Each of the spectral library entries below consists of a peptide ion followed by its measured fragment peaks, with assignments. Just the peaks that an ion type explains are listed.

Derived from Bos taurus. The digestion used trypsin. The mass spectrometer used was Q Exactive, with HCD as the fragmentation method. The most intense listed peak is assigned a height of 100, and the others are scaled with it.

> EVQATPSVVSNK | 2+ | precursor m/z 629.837
[147.113,22] [y1]
[201.124,37] [a2]
[211.108,21] [b2-18]
[229.119,9] [b2]
[301.150,10] [internal QAT]
[339.167,54] [b3-18]
[348.187,23] [y3]
[357.178,15] [b3]
[365.710,14] [y7^2]
[410.206,17] [b4-18]
[447.260,18] [y4]
[506.777,25] [y10-18^2]
[511.252,20] [b5-18]
[621.317,14] [prec-17^2]
[730.409,100] [y7]
[831.458,43] [y8]
[902.495,35] [y9]
[1013.543,19] [y10-17]
[1030.552,13] [y10]
Conf.: very high, 99%